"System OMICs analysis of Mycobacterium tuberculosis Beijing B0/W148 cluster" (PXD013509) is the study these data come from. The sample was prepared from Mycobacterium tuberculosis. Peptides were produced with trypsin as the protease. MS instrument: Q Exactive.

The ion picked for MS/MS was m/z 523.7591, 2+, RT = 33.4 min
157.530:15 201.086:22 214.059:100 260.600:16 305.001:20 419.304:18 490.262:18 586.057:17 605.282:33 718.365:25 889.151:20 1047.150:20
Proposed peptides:
* AEQLDSDRL, very strong
Mods: none | Chemical formula: C42H71N13O18 | Monoisotopic mass: 1045.5040 Da | Error: -0.3 ppm | Intensity explained: 30% | Backbone bonds with an ion: 4 of 8 | Species: Mycobacterium tuberculosis | Order taken from the database: A1-E2, S6-L9
Assigned peaks:
201.086	b2
490.262	y4
605.282	y5
718.365	y6